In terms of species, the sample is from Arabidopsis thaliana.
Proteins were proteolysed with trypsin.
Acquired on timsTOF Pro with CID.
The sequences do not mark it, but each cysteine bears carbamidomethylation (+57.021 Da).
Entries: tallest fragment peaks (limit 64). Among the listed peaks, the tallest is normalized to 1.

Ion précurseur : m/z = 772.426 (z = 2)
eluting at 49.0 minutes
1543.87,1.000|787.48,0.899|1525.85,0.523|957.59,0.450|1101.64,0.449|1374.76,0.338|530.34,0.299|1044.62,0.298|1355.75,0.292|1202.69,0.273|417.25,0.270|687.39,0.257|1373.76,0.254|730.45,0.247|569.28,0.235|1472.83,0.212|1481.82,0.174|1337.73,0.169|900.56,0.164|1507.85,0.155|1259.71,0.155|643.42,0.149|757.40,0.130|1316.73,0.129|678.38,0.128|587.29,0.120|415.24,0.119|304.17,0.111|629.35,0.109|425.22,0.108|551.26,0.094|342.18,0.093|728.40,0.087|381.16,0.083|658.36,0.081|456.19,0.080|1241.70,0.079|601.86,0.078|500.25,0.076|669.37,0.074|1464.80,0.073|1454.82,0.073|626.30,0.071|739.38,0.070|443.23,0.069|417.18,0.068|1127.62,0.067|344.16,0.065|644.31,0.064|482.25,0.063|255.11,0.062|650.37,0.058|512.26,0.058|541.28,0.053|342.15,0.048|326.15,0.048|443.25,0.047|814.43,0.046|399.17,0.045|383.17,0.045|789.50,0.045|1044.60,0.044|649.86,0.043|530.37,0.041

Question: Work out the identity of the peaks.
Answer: 1543.87 (precursor); 787.48 (y7); 957.59 (y9); 1101.64 (y11); 1374.76 (y15 iso1); 530.34 (y4); 1044.62 (y10); 1355.75 (y15-H2O); 1202.69 (y12); 417.25 (y3); 687.39 (y15 2+); 1373.76 (y15); 730.45 (y6); 569.28 (b8-H2O); 1472.83 (y16); 900.56 (y8); 1259.71 (y13); 643.42 (y5); 757.40 (b10); 1316.73 (y14); 678.38 (y15-H2O 2+); 587.29 (b8); 415.24 (a6); 304.17 (y2); 425.22 (b6-H2O); 342.18 (b5); 728.40 (y16-NH3 2+); 1241.70 (y13-H2O); 500.25 (b7); 1454.82 (y16-H2O); 626.30 (b9-H2O); 739.38 (b10-H2O); 443.23 (b6); 1127.62 (b14); 644.31 (b9); 482.25 (b7-H2O); 650.37 (y14-H2O 2+ iso1); 649.86 (y14-H2O 2+)

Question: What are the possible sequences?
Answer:
  AVGGGTGSGLGSLLLER | 0.99

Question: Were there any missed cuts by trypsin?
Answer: Count: 0.

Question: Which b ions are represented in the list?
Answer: b5, b6, b7, b8, b9, b10 and b14.